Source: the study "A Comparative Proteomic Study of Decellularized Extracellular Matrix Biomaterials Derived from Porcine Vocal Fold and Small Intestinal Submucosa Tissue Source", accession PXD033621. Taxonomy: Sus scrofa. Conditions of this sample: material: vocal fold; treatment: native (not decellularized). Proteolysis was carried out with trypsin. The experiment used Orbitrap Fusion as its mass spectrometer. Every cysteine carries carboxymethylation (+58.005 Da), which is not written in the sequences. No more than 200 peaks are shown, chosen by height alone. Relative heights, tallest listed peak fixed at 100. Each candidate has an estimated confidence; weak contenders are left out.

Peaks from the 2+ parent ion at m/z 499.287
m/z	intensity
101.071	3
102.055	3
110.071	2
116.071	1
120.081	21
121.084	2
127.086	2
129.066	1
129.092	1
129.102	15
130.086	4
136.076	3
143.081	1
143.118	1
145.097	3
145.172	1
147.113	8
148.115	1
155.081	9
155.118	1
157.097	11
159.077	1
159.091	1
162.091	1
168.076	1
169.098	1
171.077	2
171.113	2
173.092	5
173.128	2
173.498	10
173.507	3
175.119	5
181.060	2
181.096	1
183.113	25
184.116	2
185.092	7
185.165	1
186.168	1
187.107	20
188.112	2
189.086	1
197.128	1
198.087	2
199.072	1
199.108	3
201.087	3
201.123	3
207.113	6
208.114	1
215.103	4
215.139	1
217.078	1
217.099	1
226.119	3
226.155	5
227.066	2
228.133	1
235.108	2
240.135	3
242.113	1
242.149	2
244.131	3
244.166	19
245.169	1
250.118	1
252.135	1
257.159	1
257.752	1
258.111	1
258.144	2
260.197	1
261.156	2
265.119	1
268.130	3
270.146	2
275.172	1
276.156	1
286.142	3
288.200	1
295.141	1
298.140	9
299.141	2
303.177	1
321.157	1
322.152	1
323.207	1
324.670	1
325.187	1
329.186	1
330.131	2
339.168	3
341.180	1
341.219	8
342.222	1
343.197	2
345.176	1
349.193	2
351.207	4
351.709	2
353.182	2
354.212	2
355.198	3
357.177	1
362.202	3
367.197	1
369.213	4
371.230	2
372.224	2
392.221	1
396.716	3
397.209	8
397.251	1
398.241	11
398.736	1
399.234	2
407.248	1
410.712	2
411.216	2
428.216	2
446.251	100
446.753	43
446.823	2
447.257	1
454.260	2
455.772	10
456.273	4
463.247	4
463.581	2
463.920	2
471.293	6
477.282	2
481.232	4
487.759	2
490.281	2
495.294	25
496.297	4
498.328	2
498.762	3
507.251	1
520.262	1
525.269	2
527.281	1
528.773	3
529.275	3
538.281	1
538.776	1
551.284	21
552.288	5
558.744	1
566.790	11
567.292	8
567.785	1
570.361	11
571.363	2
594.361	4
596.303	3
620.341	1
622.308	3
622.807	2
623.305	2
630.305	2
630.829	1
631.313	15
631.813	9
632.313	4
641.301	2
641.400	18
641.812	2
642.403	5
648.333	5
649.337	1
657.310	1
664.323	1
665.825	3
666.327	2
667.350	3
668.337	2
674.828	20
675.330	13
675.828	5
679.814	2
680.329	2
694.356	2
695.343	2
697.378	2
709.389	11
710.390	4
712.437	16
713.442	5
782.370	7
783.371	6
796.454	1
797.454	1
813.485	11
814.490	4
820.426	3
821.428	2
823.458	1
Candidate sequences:
- SPTAAVVQPK (confidence 0.99)
Chemical formula: C44H76N12O14; Theoretical neutral mass: 996.5604 Da; Share of listed intensity explained: 26%; Cleavages seen: 9 of 9; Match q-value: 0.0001; Protein's organism: Sus scrofa; Order taken from the database: none
What each peak is: 101.071 is imm Q; 129.102 is y_1-H2O; 130.086 is y_1-NH3; 147.113 is y_1; 148.115 is y_1 M+1; 157.097 is a_2; 185.092 is b_2; 226.119 is internal-TAA-H2O; 226.155 is y_2-H2O; 242.149 is internal-AAV; 244.131 is internal-TAA; 244.166 is y_2; 245.169 is y_2 M+1; 252.135 is internal-PTA-H2O; 258.144 is a_3; 268.130 is b_3-H2O; 270.146 is internal-PTA; 286.142 is b_3; 325.187 is internal-VQP; 339.168 is b_4-H2O; 341.180 is internal-PTAA; 341.219 is internal-AAVV; 342.222 is internal-AAVV M+1; 343.197 is internal-TAAV; 354.212 is y_3-H2O; 355.198 is y_3-NH3; 357.177 is b_4; 372.224 is y_3; 398.241 is y_8-H2O(2+); 398.736 is y_8-NH3(2+); 407.248 is y_8(2+); 428.216 is b_5; 455.772 is y_9(2+); 456.273 is y_9(2+) M+1; 471.293 is y_4; 490.281 is precursor-H2O(2+); 527.281 is b_6; 570.361 is y_5; 571.363 is y_5 M+1; 641.400 is y_6; 642.403 is y_6 M+1; 712.437 is y_7; 713.442 is y_7 M+1; 796.454 is y_8-NH3; 797.454 is y_8-NH3 M+1; 813.485 is y_8; 814.490 is y_8 M+1